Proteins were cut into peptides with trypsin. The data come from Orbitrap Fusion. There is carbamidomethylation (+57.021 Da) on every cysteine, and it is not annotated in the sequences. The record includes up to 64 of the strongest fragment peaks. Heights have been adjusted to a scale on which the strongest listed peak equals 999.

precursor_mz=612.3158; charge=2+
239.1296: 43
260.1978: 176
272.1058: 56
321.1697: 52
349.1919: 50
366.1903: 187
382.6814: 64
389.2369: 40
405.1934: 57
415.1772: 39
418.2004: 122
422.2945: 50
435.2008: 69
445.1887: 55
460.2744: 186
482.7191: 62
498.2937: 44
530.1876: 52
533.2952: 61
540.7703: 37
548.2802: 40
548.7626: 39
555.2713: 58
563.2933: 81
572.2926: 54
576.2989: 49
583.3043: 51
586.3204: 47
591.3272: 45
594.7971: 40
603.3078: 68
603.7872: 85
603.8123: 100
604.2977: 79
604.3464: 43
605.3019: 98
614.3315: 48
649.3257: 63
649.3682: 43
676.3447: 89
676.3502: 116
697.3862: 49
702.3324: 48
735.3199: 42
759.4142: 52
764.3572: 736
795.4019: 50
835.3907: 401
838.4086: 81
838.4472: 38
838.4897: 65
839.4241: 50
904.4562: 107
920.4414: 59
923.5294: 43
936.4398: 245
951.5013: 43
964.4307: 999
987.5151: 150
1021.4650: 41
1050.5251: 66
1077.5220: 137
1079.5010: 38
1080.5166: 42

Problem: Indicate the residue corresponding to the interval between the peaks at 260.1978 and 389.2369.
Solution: Delta = 129.0391; match: glutamate (E) (residue mass 129.0426).

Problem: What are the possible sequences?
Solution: YRDLTDAEIK (confidence 99%)

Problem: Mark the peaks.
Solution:
ion	m/z
y2	260.1978
y3	389.2369
y4	460.2744
y6	676.3502
y8	904.4562
b3	435.2008
b4	548.2802
b5	649.3257
b6	764.3572
b6 2+	382.6814
b7	835.3907
b7 2+	418.2004
b8	964.4307
b8 2+	482.7191
b9	1077.5220
a8	936.4398
prec-H2O 2+	603.3078
DLTD internal	445.1887
prec-H2O 2+ iso1	603.8123

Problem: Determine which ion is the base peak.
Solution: That peak, m/z 964.4307, is b8: the first 8 residues (YRDLTDAE), charge 1+.

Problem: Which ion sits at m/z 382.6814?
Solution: You are looking at b6 2+ at m/z 382.6814, which corresponds to the first 6 residues (YRDLTD), charge 2+.

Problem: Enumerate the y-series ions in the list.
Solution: y2, y3, y4, y6 and y8.

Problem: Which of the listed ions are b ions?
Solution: b3, b4, b5, b6, b7, b8 and b9.